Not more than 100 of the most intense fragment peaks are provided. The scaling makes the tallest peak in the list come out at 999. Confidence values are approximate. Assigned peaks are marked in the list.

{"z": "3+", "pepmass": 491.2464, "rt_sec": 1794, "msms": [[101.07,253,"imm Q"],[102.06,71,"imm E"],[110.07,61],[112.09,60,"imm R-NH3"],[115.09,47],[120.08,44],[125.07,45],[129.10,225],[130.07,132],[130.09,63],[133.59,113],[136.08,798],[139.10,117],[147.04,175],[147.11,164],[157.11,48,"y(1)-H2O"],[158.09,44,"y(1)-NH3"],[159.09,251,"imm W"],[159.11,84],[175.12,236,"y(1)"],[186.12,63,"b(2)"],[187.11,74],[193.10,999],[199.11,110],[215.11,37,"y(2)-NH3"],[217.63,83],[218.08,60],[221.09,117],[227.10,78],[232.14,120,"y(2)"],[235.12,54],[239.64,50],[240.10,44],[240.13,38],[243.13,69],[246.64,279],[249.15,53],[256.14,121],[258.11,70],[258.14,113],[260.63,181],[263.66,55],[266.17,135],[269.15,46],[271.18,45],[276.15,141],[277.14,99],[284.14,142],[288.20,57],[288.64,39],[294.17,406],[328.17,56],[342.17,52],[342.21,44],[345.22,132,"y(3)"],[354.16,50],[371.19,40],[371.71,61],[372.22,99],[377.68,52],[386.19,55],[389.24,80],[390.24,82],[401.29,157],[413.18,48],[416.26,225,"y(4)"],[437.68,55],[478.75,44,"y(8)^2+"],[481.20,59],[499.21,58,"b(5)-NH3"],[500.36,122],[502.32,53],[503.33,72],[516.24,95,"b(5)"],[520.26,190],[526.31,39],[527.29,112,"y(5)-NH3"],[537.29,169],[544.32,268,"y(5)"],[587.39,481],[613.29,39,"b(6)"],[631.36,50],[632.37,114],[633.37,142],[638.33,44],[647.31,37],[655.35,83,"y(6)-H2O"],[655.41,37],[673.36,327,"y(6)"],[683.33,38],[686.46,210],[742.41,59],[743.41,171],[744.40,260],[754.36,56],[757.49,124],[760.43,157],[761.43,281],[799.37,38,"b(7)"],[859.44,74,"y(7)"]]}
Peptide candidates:
#1 GKDSQPWEQALGR [99%]
Modifications: none | Molecular formula: C63H98N20O21 | Precursor error: -2.8 ppm | Bond coverage: 9 of 12 | Neutral mass: 1470.717 Da

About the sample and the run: Digestion enzyme: trypsin. MS used: Q Exactive HF-X.